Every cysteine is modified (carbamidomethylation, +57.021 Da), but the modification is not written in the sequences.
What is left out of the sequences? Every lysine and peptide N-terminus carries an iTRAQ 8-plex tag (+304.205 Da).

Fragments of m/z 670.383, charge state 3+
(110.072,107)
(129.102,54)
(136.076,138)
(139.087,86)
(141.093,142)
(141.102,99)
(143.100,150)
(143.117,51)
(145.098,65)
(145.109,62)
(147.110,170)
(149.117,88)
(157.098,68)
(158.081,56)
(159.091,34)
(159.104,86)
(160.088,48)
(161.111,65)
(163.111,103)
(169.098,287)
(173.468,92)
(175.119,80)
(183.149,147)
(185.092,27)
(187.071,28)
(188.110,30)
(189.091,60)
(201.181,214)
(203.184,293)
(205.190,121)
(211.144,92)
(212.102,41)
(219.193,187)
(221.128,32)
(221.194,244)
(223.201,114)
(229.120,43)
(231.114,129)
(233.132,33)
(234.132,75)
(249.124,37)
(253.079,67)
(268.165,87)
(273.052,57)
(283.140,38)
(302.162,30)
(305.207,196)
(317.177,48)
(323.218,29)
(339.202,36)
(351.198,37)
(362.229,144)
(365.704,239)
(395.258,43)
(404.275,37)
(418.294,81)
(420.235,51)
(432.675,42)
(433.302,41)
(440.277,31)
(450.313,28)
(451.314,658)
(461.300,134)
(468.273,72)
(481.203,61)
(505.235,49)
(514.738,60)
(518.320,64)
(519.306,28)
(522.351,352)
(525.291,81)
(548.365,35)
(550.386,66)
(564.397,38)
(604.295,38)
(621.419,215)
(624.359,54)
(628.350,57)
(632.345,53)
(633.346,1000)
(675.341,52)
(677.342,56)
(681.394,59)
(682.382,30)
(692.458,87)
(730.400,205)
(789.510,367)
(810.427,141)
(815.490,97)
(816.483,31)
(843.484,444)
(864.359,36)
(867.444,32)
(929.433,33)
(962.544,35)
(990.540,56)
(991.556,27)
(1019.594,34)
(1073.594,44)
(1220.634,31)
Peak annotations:
ion	m/z
y_1 +K	451.314
y_2 +A	522.351
y_3 +V	621.419
y_4 +A	692.458
y_5 +P	789.510
y_5++	395.258
y_7 +TE	1019.594
b_1 +G	362.229
b_2 +V	461.300
b_3 +G	518.320
b_4 +D	633.346
b_5 +P	730.400
b_6 +I	843.484
b_7 +F	990.540
b_9 +TE	1220.634
b_8-H2O	1073.594
a_2	433.302
a_6	815.490
internal PAV	268.165
internal PAVA	339.202
Candidate peptides:
#1 GVGDPIFTEPAVAK	confident, 99%
Mods: only the fixed ones
Monoisotopic mass: 2008.1455 Da
Share of listed intensity explained: 40%
Cleavages seen: 12 of 13
Specificity: one end was not made by the enzyme

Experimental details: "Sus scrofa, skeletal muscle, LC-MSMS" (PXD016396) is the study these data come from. Sample organism: Sus scrofa domesticus. Sample conditions: run type: fraction series; strain: Duroc x Landrace x Large White crossbred; material: longissimus dorsi skeletal muscle; multiplexed diets: control (1.31% lysine), lysine deficiency (0.83% lysine), lysine rescue, pooled reference; fraction: 12. The protein sample was treated with trypsin for digestion. The measurements used Orbitrap Fusion as the mass spectrometer and HCD for fragmentation.